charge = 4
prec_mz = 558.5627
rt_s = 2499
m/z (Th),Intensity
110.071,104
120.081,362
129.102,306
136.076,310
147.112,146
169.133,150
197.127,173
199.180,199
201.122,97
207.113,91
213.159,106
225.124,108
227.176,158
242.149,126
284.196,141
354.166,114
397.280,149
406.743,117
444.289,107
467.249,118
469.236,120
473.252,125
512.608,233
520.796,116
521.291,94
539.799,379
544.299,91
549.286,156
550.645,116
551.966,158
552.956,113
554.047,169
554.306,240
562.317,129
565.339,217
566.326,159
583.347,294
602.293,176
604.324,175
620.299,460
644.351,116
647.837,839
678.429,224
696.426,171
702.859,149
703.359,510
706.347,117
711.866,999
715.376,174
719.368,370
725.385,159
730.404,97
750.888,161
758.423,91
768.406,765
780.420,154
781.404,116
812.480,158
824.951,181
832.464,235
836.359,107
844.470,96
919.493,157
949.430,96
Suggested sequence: QLELVILQSEPHRAGVQWK 99%
PTMs: none
Molecular formula: C101H163N29O28
Calculated mass: 2230.2222 Da
Mass error: -0.2 ppm
Bond coverage: 9 of 18
Order taken from the database: Q1-L2, E3-V5, P11-H12, R13-W18
Peak labels:
immonium H	110.07
y1-H2O	129.10
y1	147.11
int(IL-CO)	199.18
int(LV)	213.16
b2-NH3	225.12
int(IL)	227.18
b2	242.15
b3-NH3	354.17
b4-NH3	467.25
y13+++	512.61
y9++	539.80
precursor-NH3++++	554.31
b5-H2O	565.34
b5-NH3	566.33
b5	583.35
y10++	604.32
y11++	647.84
b6-H2O	678.43
b6	696.43
y12-H2O++	702.86
y12-NH3++	703.36
y12++	711.87
y13++	768.41
y14++	824.95
y7	844.47

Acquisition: Conditions of this sample: run type: standard. Fragmented by HCD. No biological sample was used; the peptides were synthesised.